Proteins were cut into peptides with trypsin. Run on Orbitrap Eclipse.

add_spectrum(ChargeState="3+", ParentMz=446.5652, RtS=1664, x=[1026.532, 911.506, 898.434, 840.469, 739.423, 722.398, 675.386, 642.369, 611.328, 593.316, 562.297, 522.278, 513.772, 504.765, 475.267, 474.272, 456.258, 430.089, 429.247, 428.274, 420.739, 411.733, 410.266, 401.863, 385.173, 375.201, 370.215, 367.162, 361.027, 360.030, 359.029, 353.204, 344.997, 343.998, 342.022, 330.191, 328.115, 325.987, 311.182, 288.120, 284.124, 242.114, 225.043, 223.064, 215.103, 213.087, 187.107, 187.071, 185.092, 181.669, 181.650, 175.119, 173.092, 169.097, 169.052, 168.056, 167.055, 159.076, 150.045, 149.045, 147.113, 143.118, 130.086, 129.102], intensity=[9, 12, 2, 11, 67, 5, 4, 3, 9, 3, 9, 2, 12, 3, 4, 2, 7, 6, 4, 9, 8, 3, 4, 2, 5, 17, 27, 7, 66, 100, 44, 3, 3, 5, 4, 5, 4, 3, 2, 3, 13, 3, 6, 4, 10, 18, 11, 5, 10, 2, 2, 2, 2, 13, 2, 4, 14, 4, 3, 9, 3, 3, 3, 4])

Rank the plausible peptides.
1. VDPDATPGRPNAK - confident, 99%

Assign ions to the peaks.
- y1-H2O, 129.102
- y1-NH3, 130.086
- y1, 147.113
- a2, 187.107
- b2, 215.103
- int(PDA), 284.124
- int(DAT), 288.120
- int(PGR), 311.182
- int(DPD), 328.115
- y7²⁺, 370.215
- y11³⁺, 375.201
- int(PDAT), 385.173
- y8-H2O²⁺, 411.733
- y8²⁺, 420.739
- y4, 429.247
- y9²⁺, 456.258
- y10-H2O²⁺, 504.765
- y10²⁺, 513.772
- int(PGRPN), 522.278
- y11²⁺, 562.297
- int(PGRPNA), 593.316
- y6, 642.369
- y7-NH3, 722.398
- y7, 739.423
- y8, 840.469
- y9, 911.506
- y10, 1026.532